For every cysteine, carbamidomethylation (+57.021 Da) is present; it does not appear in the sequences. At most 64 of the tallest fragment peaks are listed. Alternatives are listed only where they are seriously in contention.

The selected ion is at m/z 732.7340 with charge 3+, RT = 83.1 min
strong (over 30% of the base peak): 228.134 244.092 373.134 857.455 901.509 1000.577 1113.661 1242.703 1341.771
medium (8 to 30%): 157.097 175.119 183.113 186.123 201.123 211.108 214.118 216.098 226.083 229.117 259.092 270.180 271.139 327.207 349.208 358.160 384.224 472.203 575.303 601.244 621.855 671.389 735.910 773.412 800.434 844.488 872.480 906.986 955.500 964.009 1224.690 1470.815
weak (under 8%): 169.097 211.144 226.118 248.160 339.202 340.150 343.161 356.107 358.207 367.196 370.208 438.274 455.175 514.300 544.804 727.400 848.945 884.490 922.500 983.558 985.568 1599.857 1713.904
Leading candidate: GVINVNEEVEIVGIRPETTK, 0.99
Modified residues: none; Theoretical neutral mass: 2195.1798 Da; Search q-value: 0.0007; Measured neutral mass: 2195.180 Da; Order taken from the database: G1-V2, I14-R15, P16-E17, T19-K20
Matched peaks:
| m/z | ion |
|---|---|
| 157.097 | b2 |
| 186.123 | NV-CO internal |
| 201.123 | EV-CO internal |
| 211.108 | EV-H2O internal |
| 214.118 | NV internal |
| 216.098 | NE-CO internal |
| 226.083 | NE-H2O internal |
| 228.134 | IN internal |
| 229.117 | EV internal |
| 244.092 | NE internal |
| 248.160 | y2 |
| 259.092 | EE internal |
| 270.180 | b3 |
| 340.150 | EEV-H2O internal |
| 343.161 | VNE internal |
| 349.208 | y3 |
| 358.160 | EEV internal |
| 367.196 | b4-NH3 |
| 373.134 | NEE internal |
| 384.224 | b4 |
| 472.203 | VNEE internal |
| 575.303 | y5 |
| 621.855 | y11(2+) |
| 671.389 | y12(2+) |
| 727.400 | y13-NH3(2+) |
| 735.910 | y13(2+) |
| 800.434 | y14(2+) |
| 844.488 | y7 |
| 848.945 | y15-NH3(2+) |
| 857.455 | y15(2+) |
| 884.490 | y8-NH3 |
| 901.509 | y8 |
| 906.986 | y16(2+) |
| 955.500 | y17-NH3(2+) |
| 964.009 | y17(2+) |
| 983.558 | y9-NH3 |
| 1000.577 | y9 |
| 1113.661 | y10 |
| 1224.690 | y11-H2O |
| 1242.703 | y11 |
| 1341.771 | y12 |
| 1470.815 | y13 |
| 1599.857 | y14 |
| 1713.904 | y15 |

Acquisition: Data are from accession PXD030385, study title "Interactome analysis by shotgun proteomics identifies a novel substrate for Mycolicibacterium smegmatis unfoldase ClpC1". The sample was taken from Mycolicibacterium smegmatis MC2 155. Sample details: strain: MC2155; treatment: anti-FLAG co-immunoprecipitation. The protease here was trypsin. Mass spectrometer used: Q Exactive.